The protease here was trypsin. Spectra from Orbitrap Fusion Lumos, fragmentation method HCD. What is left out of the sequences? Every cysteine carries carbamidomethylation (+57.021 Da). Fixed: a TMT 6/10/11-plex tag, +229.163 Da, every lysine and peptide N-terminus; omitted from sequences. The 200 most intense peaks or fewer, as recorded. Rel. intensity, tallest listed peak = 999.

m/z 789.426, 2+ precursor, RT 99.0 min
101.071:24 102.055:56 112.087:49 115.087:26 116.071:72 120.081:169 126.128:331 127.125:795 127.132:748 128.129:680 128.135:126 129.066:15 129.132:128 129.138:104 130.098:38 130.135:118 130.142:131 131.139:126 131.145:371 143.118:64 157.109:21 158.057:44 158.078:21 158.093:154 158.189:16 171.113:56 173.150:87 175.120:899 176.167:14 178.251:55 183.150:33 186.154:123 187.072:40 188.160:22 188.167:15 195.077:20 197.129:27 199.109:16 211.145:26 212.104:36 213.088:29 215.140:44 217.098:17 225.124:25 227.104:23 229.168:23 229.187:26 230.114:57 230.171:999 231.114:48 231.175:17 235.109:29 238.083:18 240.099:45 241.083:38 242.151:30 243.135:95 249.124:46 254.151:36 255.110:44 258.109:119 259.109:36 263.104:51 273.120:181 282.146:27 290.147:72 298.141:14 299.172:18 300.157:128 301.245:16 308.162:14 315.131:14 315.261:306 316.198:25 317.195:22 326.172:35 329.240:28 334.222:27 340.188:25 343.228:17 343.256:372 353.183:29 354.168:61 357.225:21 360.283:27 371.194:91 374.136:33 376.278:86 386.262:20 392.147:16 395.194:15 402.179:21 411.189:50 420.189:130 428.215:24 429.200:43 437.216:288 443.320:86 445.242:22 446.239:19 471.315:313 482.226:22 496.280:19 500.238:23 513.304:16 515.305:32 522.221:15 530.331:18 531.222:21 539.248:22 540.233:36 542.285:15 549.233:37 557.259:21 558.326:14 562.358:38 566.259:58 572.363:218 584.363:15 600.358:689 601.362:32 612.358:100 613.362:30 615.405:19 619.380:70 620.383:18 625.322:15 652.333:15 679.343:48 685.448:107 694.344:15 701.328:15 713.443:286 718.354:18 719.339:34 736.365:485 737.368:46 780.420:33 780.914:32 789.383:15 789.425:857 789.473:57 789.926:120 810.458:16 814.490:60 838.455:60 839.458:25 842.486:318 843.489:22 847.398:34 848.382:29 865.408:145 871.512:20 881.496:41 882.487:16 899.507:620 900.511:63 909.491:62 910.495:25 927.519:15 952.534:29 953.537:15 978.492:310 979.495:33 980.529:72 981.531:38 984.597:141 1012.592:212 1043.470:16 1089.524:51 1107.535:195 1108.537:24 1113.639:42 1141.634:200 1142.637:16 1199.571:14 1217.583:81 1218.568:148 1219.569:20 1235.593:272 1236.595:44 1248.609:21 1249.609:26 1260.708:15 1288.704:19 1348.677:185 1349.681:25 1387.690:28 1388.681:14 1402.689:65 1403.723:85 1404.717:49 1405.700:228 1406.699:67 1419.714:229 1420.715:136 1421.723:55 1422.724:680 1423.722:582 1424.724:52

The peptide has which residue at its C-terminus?
Arginine, written R.

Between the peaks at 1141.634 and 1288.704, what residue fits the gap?
The two peaks differ by 147.070; this matches phenylalanine (F), residue mass 147.068.

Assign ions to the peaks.
  101.071 imm(Q)
  102.055 imm(E)
  112.087 imm(R-NH3)
  120.081 imm(F)
  126.128 reporter ion
  127.125 reporter ion
  127.132 reporter ion
  128.129 reporter ion
  128.135 reporter ion
  129.132 reporter ion
  129.138 reporter ion
  130.135 reporter ion
  130.142 reporter ion
  131.139 reporter ion
  131.145 reporter ion
  143.118 internal-GL-CO
  157.109 y1-H2O
  158.093 y1-NH3
  171.113 internal-GL
  175.120 y1
  187.072 internal-EG
  215.140 internal-EI-CO
  225.124 internal-EI-H2O
  230.114 internal-QE-CO
  230.171 tag ion
  231.175 tag ion iso1
  235.109 internal-FD-CO
  240.099 internal-QE-H2O
  243.135 internal-EI
  258.109 internal-QE
  263.104 internal-FD
  273.120 y2-NH3
  282.146 internal-IEG-H2O
  290.147 y2
  300.157 internal-IEG
  315.261 a1
  343.256 b1
  353.183 internal-QEI-H2O
  371.194 internal-QEI
  374.136 internal-EFD-H2O
  392.147 internal-EFD
  420.189 y3-NH3
  429.200 internal-EIEG
  437.216 y3
  443.320 a2
  471.315 b2
  500.238 internal-QEIE
  549.233 y4-NH3
  566.259 y4
  572.363 a3
  600.358 b3
  601.362 b3 iso1
  679.343 y5
  685.448 a4
  713.443 b4
  718.354 y6-H2O
  719.339 y6-NH3
  736.365 y6
  737.368 y6 iso1
  780.420 prec-H2O^2
  789.425 prec^2
  789.926 prec^2 iso1
  814.490 a5
  842.486 b5
  843.489 b5 iso1
  847.398 y7-H2O
  848.382 y7-NH3
  865.408 y7
  871.512 a6
  881.496 b6-H2O
  882.487 b6-NH3
  899.507 b6
  900.511 b6 iso1
  978.492 y8
  979.495 y8 iso1
  984.597 a7
  1012.592 b7
  1089.524 y9-H2O
  1107.535 y9
  1108.537 y9 iso1
  1113.639 a8
  1141.634 b8
  1142.637 b8 iso1
  1217.583 y10-H2O
  1218.568 y10-NH3
  1219.569 y10-NH3 iso1
  1235.593 y10
  1236.595 y10 iso1
  1260.708 a9
  1288.704 b9
  1403.723 b10
  1404.717 b10 iso1

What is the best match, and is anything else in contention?
1. LQEIEGLEFDR (prob. 0.99)

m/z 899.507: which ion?
m/z 899.507: b6, the first 6 residues (LQEIEG), charge 1+.

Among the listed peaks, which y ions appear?
y1, y2, y3, y4, y5, y6, y7, y8, y9 and y10.

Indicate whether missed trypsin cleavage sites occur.
No.